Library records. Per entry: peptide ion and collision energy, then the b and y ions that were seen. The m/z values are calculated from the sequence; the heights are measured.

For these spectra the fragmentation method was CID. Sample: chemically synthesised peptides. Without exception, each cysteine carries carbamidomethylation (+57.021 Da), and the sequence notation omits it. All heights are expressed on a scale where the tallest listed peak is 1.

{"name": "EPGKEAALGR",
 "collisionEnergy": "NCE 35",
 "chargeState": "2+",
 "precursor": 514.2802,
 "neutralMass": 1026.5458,
 "mz_values": [175.119,227.103,232.140,244.153,271.134,284.124,306.653,308.674,342.172,345.224,372.722,398.714,401.233,412.219,416.262,427.224,449.759,487.299,541.262,612.299,616.341,683.336,744.436,796.420,801.458,853.441,898.510],
 "intensity_values": [0.04,0.03,0.08,0.01,0.01,0.01,0.01,0.01,0.01,0.06,0.05,0.02,0.37,0.03,0.10,0.02,1.00,0.29,0.02,0.02,0.27,0.02,0.01,0.01,0.06,0.03,0.02],
 "ann": ["y1","b2","y2","y5++","b5++","b3","b6++","y6++","b7++","y3","y7++","b8++","y8++","b4","y4","b9++","y9++","y5","b5","b6","y6","b7","y7","b8","y8","b9","y9"]}

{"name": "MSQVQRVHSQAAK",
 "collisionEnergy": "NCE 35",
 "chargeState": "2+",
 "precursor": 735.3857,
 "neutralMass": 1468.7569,
 "mz_values": [289.187,347.138,417.246,446.207,483.751,504.278,527.267,562.320,574.265,591.296,626.814,641.337,662.333,669.865,730.366,740.405,829.435,896.506,966.494,1024.565,1053.526,1123.633,1181.584,1323.659],
 "intensity_values": [0.13,0.15,0.08,0.03,0.09,0.38,0.13,0.02,0.08,0.69,0.92,0.32,1.00,0.11,0.03,0.03,0.35,0.07,0.45,0.18,0.26,0.13,0.33,0.07],
 "ann": ["y3","b3","y4","b4","b8++","y5","b9++","y10++","b5","b10++","b11++","y6","b12++","y12++","b6","y7","b7","y8","b8","y9","b9","y10","b10","b12"]}

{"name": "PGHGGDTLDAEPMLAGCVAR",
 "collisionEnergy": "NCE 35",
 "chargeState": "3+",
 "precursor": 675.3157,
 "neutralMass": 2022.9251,
 "mz_values": [246.156,253.131,261.109,292.140,311.633,317.160,345.224,349.162,368.175,373.703,406.183,425.688,439.223,461.207,487.749,505.255,521.210,525.728,552.270,562.277,574.254,587.789,622.258,633.314,639.775,645.302,696.317,701.844,731.835,735.342,746.398,752.368,760.346,838.393,840.361,850.369,866.903,877.438,889.895,921.406,925.414,935.433,974.491,1050.449,1103.534,1147.501,1174.571,1278.542,1289.598,1391.626],
 "intensity_values": [0.02,0.01,0.01,0.01,0.01,0.01,0.02,0.01,0.01,0.03,0.01,0.08,0.01,0.07,1.00,0.07,0.02,0.49,0.03,0.57,0.12,0.02,0.03,0.41,0.33,0.04,0.35,0.02,0.69,0.04,0.21,0.01,0.07,0.01,0.05,0.07,0.01,0.05,0.07,0.06,0.12,0.01,0.43,0.53,0.02,0.01,0.01,0.01,0.01,0.01],
 "ann": ["y2","y4++","b6++","b3","b7++","y6++","y3","b4","b8++","y7++","b5","b9++","y8++","b10++","y9++","y4","b6","b11++","y10++","y5","b12++","y11++","b7","y6","b13++","y12++","b14++","y13++","b15++","b8","y7","y14++","b16++","y16++","b17++","b9","y17++","y8","b18++","b10","b19++","y18++","y9","b11","y10","b12","y11","b13","y12","b14"]}

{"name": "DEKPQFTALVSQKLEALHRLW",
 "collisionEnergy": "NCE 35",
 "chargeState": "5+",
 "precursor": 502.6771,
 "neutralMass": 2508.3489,
 "mz_values": [187.090,204.452,205.097,235.616,237.645,242.147,245.077,299.645,318.181,346.535,362.716,373.172,373.179,389.233,398.235,423.703,459.222,460.930,462.756,474.282,493.953,515.764,519.298,529.291,565.298,572.305,583.346,598.283,608.814,611.341,633.679,647.375,679.365,680.718,690.891,713.069,724.425,731.399,736.891,740.425,745.352,769.094,793.433,795.462,796.967,832.486,846.399,857.954,883.010,893.473,917.436,924.505,956.544,1020.573,1030.520,1037.589,1129.589,1344.679,1380.775],
 "intensity_values": [0.03,0.01,0.15,0.02,0.01,0.03,0.64,0.14,0.11,0.05,0.05,0.44,0.44,0.10,0.24,0.60,0.21,0.50,0.15,0.60,1.00,0.04,0.33,0.03,0.05,0.13,0.66,0.73,0.03,0.42,0.06,0.16,0.02,0.05,0.63,0.43,0.07,0.07,0.05,0.84,0.29,0.03,0.03,0.07,0.37,0.16,0.04,0.03,0.04,0.04,0.05,0.03,0.01,0.01,0.01,0.01,0.01,0.01,0.01],
 "ann": ["b3++","y4+++","y1","b4++","y3++","y5+++","b2","b5++","y2","y8+++","y5++","b3","b6++","y9+++","y6++","b7++","b8++","y11+++","y7++","y3","y12+++","b9++","y8++","b14+++","b10++","b15+++","y9++","b5","b11++","y4","b17+++","y10++","b18+++","y17+++","y11++","y18+++","y5","b19+++","b13++","y12++","b6","b20+++","b14++","y6","y13++","y14++","b7","b15++","y15++","b16++","b8","y7","y16++","y17++","b9","y8","b10","b12","y11"]}

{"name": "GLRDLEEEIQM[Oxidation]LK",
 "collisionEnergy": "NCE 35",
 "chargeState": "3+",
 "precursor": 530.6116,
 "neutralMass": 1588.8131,
 "mz_values": [147.113,171.113,204.120,260.197,268.149,278.166,324.691,327.214,342.687,389.212,407.209,407.232,442.241,453.734,471.730,518.255,535.291,555.325,574.797,592.301,632.310,648.375,665.819,684.367,710.361,722.361,777.417,813.410,906.460,942.453,1035.503,1055.537],
 "intensity_values": [0.01,0.01,0.01,0.09,0.04,0.02,0.36,0.04,0.13,0.13,0.80,0.80,0.05,0.36,1.00,0.59,0.08,0.12,0.02,0.25,0.01,0.80,0.32,0.53,0.04,0.44,0.37,0.23,0.16,0.54,0.01,0.03],
 "ann": ["y1","b2","y3++","y2","y4++","b5++","y5++","b3","b6++","y6++","b7++","y3","b4","y7++","b8++","y8++","y4","b5","y9++","b10++","y10++","y5","b11++","b6","y11++","b12++","y6","b7","y7","b8","y8","b9"]}

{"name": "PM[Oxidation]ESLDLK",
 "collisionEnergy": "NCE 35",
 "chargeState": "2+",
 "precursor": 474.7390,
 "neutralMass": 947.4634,
 "mz_values": [147.113,245.095,260.197,288.174,352.695,374.138,375.224,426.213,461.170,488.308,574.254,575.340,689.281,704.383,802.365,851.418],
 "intensity_values": [0.05,0.08,0.71,0.04,0.01,0.08,0.04,0.02,0.03,0.01,0.02,0.06,1.00,0.17,0.04,0.07],
 "ann": ["y1","b2","y2","y5++","y6++","b3","y3","y7++","b4","y4","b5","y5","b6","y6","b7","y7"]}